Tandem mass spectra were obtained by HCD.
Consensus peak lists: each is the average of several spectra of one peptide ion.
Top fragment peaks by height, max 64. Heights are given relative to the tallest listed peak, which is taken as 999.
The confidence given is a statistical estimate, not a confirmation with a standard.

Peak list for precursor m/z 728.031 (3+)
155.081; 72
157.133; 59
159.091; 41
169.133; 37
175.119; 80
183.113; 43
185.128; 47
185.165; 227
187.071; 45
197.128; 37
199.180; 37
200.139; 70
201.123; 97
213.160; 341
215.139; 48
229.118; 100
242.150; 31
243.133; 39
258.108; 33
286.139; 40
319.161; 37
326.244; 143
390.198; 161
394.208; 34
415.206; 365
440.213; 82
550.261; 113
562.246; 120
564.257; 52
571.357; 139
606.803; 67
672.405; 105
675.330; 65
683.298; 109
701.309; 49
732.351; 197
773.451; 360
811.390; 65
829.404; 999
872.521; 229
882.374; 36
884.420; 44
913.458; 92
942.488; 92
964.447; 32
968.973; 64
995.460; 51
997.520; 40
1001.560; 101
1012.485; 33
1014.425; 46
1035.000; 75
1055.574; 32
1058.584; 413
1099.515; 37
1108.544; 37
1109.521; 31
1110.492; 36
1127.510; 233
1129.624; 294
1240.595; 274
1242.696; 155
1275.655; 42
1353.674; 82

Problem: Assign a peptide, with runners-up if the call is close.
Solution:
  IDQGLNEHGYIIPGLGDAGDK	0.99

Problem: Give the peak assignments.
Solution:
  155.081 int PG
  187.071 int DA
  201.123 a2
  229.118 b2
  286.139 int LGD
  319.161 y3
  390.198 y4
  415.206 y9²⁺
  440.213 int PGLGD
  562.246 y6
  564.257 b10²⁺
  675.330 y7
  732.351 y8
  811.390 y9-H2O
  829.404 y9
  913.458 y18²⁺
  942.488 y10
  964.447 b9
  968.973 y19-NH3²⁺
  1035.000 y20²⁺
  1055.574 y11
  1099.515 a10
  1110.492 b10-NH3
  1127.510 b10
  1240.595 b11
  1275.655 y13
  1353.674 b12

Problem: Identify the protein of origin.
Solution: Uracil phosphoribosyltransferase (upp, P0A8F0), residues 183 to 203.

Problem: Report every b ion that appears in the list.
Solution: b2, b9, b10, b11 and b12.

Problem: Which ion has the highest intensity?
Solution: The ion y9 gives the peak at m/z 829.404; it corresponds to the last 9 residues (PGLGDAGDK), charge 1+.